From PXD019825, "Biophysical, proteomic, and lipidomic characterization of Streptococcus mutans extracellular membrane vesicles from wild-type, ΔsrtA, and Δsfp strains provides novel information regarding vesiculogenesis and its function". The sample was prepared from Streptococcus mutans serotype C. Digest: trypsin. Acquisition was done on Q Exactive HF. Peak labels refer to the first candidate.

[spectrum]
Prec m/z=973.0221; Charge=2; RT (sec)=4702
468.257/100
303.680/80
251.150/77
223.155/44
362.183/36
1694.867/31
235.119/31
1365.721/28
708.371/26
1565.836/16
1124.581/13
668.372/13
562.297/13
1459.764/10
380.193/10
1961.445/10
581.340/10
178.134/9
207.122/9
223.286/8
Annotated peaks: 468.257 = y4, 251.150 = b2, 223.155 = a2, 362.183 = b3-H2O, 1694.867 = y16, 235.119 = PH internal, 1365.721 = y13, 708.371 = b7, 1565.836 = y15, 1124.581 = y10, 668.372 = y6, 562.297 = b5-H2O, 1459.764 = b14-H2O, 380.193 = b3, 581.340 = y5, 207.122 = PH-CO internal
Top hit: HLESLGAIVEEVSLPHSK
How sure: 90%
Monoisotopic mass: 1944.0316 Da
Precursor error: -1.0 ppm
Cleavages seen: 8 of 17
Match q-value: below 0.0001
Protein: Glutamyl-tRNA(Gln) amidotransferase subunit A (gatA, Q8DSG5)
Measured neutral mass: 1944.030 Da